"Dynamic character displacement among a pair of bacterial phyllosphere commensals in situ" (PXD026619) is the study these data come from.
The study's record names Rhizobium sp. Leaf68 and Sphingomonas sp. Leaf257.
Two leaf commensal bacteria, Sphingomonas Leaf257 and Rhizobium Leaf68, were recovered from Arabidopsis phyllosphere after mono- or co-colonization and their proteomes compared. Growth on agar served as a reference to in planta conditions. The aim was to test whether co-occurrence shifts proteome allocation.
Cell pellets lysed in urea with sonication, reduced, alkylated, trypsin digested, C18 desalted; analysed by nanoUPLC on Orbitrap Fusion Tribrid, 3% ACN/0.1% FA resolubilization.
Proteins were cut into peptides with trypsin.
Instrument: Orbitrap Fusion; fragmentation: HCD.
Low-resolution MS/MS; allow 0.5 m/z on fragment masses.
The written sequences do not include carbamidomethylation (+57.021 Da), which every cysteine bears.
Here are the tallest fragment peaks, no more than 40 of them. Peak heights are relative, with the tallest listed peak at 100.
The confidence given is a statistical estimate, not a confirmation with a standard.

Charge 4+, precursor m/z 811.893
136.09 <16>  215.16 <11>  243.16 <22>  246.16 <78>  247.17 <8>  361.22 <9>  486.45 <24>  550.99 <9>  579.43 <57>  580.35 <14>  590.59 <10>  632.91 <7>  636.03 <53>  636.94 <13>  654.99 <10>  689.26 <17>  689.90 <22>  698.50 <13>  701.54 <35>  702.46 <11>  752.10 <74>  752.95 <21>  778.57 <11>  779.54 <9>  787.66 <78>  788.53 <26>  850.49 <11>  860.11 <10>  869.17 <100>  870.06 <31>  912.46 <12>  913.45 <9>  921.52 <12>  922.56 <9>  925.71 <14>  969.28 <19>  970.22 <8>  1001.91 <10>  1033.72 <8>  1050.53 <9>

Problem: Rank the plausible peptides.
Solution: IEIQSHAAAEEESLYATMLGEPELRDDAR (secure)

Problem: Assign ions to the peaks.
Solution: 246.16 y2; 361.22 y3; 486.45 y8^2+; 550.99 y9^2+; 579.43 y10^2+; 636.03 y11^2+; 701.54 y12^2+; 752.10 y13^2+; 787.66 y14^2+; 869.17 y15^2+; 925.71 y16^2+; 969.28 y17^2+; 1033.72 y18^2+; 243.16 b2; 850.49 b8; 921.52 b9; 1050.53 b10; 590.59 b11^2+; 654.99 b12^2+; 698.50 b13^2+; 778.57 y14-H2O^2+; 860.11 y15-H2O^2+; 215.16 a2; 136.09 imm. Y

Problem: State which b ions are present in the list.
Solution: b2, b8, b9, b10, b11, b12 and b13.